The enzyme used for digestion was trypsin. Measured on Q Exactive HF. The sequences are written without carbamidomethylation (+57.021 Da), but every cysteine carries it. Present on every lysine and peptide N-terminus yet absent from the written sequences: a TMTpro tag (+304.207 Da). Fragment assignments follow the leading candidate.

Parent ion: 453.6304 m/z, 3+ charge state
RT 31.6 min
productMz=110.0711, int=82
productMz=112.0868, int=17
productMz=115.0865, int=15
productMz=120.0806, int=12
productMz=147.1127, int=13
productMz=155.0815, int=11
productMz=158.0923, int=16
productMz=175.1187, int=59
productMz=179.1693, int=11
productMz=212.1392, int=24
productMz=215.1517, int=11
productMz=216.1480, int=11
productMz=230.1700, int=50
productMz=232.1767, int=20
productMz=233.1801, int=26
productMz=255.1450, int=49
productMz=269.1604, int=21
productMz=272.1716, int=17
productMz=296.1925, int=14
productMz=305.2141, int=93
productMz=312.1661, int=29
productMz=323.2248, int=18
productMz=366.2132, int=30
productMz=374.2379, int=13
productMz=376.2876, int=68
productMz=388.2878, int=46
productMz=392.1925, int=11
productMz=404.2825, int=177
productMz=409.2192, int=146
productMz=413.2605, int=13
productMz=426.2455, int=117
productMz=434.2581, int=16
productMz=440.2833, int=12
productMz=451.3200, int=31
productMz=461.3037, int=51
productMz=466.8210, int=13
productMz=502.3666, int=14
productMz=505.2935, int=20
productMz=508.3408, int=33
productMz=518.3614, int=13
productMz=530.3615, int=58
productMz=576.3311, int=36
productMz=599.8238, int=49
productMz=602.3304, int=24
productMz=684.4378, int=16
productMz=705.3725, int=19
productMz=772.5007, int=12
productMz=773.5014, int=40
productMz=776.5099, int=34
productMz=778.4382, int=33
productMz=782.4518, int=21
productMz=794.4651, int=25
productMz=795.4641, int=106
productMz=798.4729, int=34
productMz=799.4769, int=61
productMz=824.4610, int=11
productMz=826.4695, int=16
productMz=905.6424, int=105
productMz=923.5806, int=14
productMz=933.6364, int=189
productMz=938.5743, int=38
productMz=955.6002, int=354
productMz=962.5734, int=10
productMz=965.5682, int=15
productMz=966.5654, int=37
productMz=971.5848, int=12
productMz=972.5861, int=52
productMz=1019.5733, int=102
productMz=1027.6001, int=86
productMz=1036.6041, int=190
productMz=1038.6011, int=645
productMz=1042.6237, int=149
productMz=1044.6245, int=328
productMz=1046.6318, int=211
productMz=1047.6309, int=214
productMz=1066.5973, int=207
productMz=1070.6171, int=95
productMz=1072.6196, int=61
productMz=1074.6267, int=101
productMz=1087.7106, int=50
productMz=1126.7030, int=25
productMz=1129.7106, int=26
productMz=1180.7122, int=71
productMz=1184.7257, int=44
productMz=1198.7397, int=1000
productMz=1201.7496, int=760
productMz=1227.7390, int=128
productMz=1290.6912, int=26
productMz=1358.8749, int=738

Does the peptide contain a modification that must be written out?
The answer is no.

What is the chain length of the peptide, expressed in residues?
7 residues in total.

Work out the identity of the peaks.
[(112.0868, "Imm-R-NH3"), (158.0923, "y1-NH3+"), (175.1187, "y1+"), (255.1450, "y2-NH3+"), (272.1716, "y2+"), (305.2141, "tag ion"), (312.1661, "y3-NH3+"), (376.2876, "a1+"), (404.2825, "b1+"), (409.2192, "y4-NH3+"), (426.2455, "y4+"), (905.6424, "a3+"), (933.6364, "b3+"), (938.5743, "y6-NH3+"), (955.6002, "y6+"), (1087.7106, "b5+"), (1358.8749, "precursor+")]

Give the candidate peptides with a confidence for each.
VPKPGPR
Match confidence: highly likely

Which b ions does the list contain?
b1, b3 and b5.

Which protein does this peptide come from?
NADH dehydrogenase [ubiquinone] flavoprotein 2, mitochondrial (Ndufv2, P19234), residues 212 to 218.

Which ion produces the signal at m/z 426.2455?
Ion: y4+. m/z: 426.2455. Corresponds to the last 4 residues (PGPR), charge 1+.

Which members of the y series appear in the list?
y1, y2, y4 and y6.